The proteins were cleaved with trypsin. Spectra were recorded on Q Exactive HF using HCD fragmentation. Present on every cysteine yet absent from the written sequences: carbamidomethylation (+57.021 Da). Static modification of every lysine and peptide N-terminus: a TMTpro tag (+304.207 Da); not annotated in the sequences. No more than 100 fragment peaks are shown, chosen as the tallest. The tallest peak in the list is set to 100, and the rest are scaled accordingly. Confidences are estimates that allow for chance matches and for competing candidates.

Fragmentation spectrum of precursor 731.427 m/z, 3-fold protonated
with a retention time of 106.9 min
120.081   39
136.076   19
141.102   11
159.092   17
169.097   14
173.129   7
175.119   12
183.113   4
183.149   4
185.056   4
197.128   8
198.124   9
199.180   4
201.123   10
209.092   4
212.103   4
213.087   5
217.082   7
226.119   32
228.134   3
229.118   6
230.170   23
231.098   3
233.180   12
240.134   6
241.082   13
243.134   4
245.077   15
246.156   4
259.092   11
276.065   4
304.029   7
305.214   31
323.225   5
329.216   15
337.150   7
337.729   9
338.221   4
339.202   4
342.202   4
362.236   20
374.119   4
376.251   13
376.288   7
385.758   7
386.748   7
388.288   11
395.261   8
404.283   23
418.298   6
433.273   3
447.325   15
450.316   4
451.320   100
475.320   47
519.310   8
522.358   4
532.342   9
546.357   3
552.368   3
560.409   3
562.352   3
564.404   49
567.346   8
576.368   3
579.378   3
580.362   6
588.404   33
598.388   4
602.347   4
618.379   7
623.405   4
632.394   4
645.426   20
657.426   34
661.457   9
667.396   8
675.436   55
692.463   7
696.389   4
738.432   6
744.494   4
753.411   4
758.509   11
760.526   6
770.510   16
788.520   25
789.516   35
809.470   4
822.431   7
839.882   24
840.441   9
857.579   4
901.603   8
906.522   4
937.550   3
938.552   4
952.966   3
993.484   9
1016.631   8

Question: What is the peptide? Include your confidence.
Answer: GIISLLDEEEPQLK, firm

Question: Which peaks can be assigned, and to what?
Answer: {"173.129": "internal IS-CO", "183.113": "internal IS-H2O", "198.124": "internal PQ-CO", "201.123": "internal IS", "217.082": "internal DE-CO", "226.119": "internal PQ", "229.118": "internal LD", "231.098": "internal EE-CO", "241.082": "internal EE-H2O", "245.077": "internal DE", "259.092": "internal EE", "305.214": "cleaved tag", "338.221": "y3-NH3++", "339.202": "internal PQL", "342.202": "internal LLD", "362.236": "b1", "374.119": "internal DEE", "386.748": "y4-NH3++", "395.261": "y4++", "447.325": "a2", "451.320": "y1", "475.320": "b2", "560.409": "a3", "564.404": "y2", "588.404": "b3", "657.426": "b4-H2O", "675.436": "b4", "692.463": "y3", "760.526": "a5", "770.510": "b5-H2O", "788.520": "b5", "789.516": "y4", "901.603": "b6", "1016.631": "b7"}